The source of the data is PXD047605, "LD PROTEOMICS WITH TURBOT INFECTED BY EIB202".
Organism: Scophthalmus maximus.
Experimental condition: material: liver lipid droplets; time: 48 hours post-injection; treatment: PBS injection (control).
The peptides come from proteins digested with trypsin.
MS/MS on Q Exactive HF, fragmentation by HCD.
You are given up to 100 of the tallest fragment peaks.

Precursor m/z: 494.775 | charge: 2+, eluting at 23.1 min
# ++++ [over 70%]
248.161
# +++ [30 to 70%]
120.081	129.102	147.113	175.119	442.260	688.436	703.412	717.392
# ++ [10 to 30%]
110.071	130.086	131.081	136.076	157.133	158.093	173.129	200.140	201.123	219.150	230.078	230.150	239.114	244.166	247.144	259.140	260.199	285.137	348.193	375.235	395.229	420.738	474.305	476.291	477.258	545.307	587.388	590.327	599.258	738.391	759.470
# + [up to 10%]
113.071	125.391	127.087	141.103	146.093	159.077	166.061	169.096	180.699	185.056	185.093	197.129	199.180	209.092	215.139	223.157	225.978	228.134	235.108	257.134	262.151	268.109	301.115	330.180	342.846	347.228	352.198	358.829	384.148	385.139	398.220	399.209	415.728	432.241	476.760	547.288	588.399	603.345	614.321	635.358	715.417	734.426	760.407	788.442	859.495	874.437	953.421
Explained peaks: 175.119 is y1 | 262.151 is y2 | 375.235 is y3 | 474.305 is y4 | 587.388 is y5 | 688.436 is y6 | 759.470 is y7 | 230.078 is b2 | 301.115 is b3 | 614.321 is b6 | 158.093 is y1-17 | 384.148 is b4-18 | 385.139 is b4-17
Rank 1: DNATLVLSR
Reliability: secure
Modifications: none
Molecular formula: C41H73N13O15
Calculated monoisotopic mass: 987.5349 Da
Intensity explained: 18%
Cleavages seen: 7 of 8
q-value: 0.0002